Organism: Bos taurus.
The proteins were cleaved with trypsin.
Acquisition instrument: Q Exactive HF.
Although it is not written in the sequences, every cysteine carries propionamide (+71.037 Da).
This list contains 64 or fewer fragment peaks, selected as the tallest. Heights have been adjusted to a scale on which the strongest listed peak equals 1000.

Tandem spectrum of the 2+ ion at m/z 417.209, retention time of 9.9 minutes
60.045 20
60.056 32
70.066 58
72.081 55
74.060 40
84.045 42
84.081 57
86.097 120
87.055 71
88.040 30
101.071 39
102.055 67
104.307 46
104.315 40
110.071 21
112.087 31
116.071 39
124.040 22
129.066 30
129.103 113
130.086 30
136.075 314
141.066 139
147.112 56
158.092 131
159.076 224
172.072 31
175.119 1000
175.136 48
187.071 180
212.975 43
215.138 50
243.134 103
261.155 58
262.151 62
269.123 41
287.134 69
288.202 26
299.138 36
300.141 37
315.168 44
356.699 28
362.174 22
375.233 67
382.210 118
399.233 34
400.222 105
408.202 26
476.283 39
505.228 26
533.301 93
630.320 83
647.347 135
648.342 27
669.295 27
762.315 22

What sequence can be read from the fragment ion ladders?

The uncharged mass of the precursor at m/z 417.209 (2+) is 832.403 Da.

y ladder, read from the C-terminal end, beginning with water plus a proton (19.018):
y1 175.119: +156.101 = R
y2 262.151: +87.032 = S
y3 375.233: +113.082 = L/I
y4 476.283: +101.050 = T
y5 533.301: +57.018 = G
y6 647.347: +114.046 = N
From the end of the y ladder to the whole peptide (MH+): 186.06 = tentatively W, or A + D, or E + G, order unknown

Reading, N- to C-terminus: [186.06]NGTLSR (unresolved stretches are given as masses). Mass does not tell L from I, so L stands for either.

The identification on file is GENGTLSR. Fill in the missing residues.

186.06 Da is GE, whose residues add up to 186.064.
Total: 832.404 Da calculated, 832.403 Da from the precursor.

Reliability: 0.99
Fragment assignments:
175.119,y1
262.151,y2
375.233,y3
476.283,y4
533.301,y5
647.347,y6
187.071,b2
158.092,y1-NH3
630.320,y6-NH3
315.168,y6-H2O 2+
159.076,a2
408.202,prec-H2O 2+
172.072,int. NG
215.138,int. TL
60.045,immonium S
74.060,immonium T
84.045,immonium E-H2O
86.097,immonium L/I
87.055,immonium N
102.055,immonium E
112.087,immonium R-NH3